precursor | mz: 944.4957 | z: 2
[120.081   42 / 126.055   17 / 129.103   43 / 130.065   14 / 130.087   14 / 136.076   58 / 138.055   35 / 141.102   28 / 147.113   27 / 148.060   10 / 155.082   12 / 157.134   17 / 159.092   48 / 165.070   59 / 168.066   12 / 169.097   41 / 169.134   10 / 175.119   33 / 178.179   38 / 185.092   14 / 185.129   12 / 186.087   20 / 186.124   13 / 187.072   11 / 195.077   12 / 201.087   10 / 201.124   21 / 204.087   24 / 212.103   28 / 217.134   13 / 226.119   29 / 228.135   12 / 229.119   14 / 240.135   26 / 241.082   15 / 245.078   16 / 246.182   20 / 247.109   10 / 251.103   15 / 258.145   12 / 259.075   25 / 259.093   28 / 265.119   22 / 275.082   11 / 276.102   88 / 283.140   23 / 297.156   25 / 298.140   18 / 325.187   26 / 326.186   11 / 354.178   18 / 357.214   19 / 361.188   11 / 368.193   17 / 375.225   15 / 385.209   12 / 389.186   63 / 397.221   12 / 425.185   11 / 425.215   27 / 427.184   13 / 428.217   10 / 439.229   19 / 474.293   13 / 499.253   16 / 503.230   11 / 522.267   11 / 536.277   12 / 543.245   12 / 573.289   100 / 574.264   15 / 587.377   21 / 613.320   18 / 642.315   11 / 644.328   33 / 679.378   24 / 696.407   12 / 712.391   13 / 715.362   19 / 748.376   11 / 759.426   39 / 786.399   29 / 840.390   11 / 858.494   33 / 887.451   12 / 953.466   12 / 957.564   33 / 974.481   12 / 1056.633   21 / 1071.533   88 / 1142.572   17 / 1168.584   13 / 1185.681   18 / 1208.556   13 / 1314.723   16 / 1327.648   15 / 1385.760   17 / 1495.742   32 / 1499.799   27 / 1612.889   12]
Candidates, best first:
- M[Oxidation]QLNAEEVVVGDLVEVK, probability 50%
- M[Oxidation]QINAEEVVVGDLVEVK, probability 50%
The sequence fits with Ile and with Leu.
Peak labels for the leading candidate: y1+ +K (147.113) | y2+ +V (246.182) | y3+ +E (375.225) | y4+ +V (474.293) | y5+ +L (587.377) | y7+ +GD (759.426) | y8+ +V (858.494) | y9+ +V (957.564) | y10+ +V (1056.633) | y11+ +E (1185.681) | y12+ +E (1314.723) | y13+ +A (1385.760) | y14+ +N (1499.799) | y15+ +L (1612.889) | b2+ +M[Oxidation]Q (276.102) | b3+ +L (389.186) | b4+ +N (503.230) | b5+ +A (574.264) | y1-H2O+ (129.103) | y1-NH3+ (130.087) | y3-H2O+ (357.214) | b2-CH4SO+ (212.103) | b2-NH3+ (259.075) | b3-CH4SO+ (325.187) | b4-CH4SO+ (439.229) | b14-H2O+ (1495.742) | a3+ (361.188) | int VGDL (385.209) | int LNAE (428.217)

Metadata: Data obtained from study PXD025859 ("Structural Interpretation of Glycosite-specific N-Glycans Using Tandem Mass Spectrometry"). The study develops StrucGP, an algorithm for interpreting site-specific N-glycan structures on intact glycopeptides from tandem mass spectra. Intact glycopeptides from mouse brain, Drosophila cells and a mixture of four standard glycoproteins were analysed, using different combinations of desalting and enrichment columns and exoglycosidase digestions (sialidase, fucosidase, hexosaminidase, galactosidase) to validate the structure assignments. Sample details: organism: Mus musculus; material: brain; treatment: hexosaminidase. Cleaved with trypsin. Measured on Orbitrap Fusion Lumos (HCD).